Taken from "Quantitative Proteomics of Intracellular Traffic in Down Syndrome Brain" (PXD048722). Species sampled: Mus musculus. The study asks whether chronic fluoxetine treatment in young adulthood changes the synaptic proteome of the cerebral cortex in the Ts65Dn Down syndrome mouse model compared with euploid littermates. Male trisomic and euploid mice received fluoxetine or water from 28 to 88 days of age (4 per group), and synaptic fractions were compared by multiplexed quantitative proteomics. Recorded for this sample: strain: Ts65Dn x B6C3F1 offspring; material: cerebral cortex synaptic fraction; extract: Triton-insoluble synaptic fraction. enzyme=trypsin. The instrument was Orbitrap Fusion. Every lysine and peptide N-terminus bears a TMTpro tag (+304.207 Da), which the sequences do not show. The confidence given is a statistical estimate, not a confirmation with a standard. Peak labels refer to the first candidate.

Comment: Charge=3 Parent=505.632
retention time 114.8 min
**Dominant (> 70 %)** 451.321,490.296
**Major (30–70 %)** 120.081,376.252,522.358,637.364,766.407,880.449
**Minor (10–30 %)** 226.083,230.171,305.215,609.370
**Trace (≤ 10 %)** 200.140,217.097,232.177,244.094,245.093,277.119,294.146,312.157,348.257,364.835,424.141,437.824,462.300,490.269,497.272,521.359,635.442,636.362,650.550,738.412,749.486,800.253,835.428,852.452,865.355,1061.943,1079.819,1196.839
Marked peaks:
ion	m/z
b2+	490.296
y1+	451.321
y2+	522.358
b3+	637.364
immonium F	120.081
b4+	766.407
b1+	376.252
b5+	880.449
a3+	609.370
cleaved tag	305.215
internal-EN-H2O	226.083
a2+	462.300
a4+	738.412
a1+	348.257
y4+	749.486
internal-FE	277.119
y3+	635.442
a5+	852.452
internal-EN	244.094
Peptide call: ANFENLAK - 0.99
Mods: only the fixed ones | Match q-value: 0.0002 | Source protein: Src substrate cortactin (Cttn, Q60598) | Residues: 352-359 | Organism: Mus musculus | Precursor neutral mass: 1513.874 Da | Residues whose order the peaks leave open: none